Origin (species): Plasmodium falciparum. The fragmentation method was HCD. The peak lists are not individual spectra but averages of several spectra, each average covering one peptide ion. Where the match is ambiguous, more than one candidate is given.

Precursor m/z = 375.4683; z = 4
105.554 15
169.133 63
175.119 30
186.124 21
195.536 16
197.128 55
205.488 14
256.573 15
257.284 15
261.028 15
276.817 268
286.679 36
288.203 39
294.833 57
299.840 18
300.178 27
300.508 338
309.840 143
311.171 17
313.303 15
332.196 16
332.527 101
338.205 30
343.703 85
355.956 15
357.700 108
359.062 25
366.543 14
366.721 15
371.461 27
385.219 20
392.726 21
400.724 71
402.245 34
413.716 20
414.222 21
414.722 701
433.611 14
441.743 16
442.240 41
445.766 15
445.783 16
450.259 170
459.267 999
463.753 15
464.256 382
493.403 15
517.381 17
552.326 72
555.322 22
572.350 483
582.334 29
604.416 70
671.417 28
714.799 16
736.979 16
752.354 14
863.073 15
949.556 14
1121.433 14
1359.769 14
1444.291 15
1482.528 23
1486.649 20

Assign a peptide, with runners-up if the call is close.
(+144.10)-K(+144.10)C(+57.02)HNVIGNIR
Match probability: 0.99
Not ruled out: -

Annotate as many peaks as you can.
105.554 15 ?
169.133 63 ?
175.119 30 y1
186.124 21 ?
195.536 16 ?
197.128 55 ?
205.488 14 ?
256.573 15 ?
257.284 15 ?
261.028 15 ?
276.817 268 b4+++
286.679 36 y5++
288.203 39 y2
294.833 57 ?
299.840 18 ?
300.178 27 ?
300.508 338 ?
309.840 143 b5+++
311.171 17 ?
313.303 15 ?
332.196 16 ?
332.527 101 ?
338.205 30 ?
343.703 85 ?
355.956 15 ?
357.700 108 b3++
359.062 25 ?
366.543 14 b7+++
366.721 15 ?
371.461 27 ?
385.219 20 y3-NH3
392.726 21 ?
400.724 71 ?
402.245 34 y3
413.716 20 ?
414.222 21 ?
414.722 701 b4++
433.611 14 ?
441.743 16 ?
442.240 41 ?
445.766 15 ?
445.783 16 ?
450.259 170 ?
459.267 999 y4
463.753 15 ?
464.256 382 b5++
493.403 15 ?
517.381 17 ?
552.326 72 ?
555.322 22 y5-NH3
572.350 483 y5
582.334 29 ?
604.416 70 ?
671.417 28 y6
714.799 16 ?
736.979 16 ?
752.354 14 ?
863.073 15 ?
949.556 14 ?
1121.433 14 ?
1359.769 14 ?
1444.291 15 ?
1482.528 23 ?
1486.649 20 ?

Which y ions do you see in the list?
y1, y2, y3, y4, y5 and y6.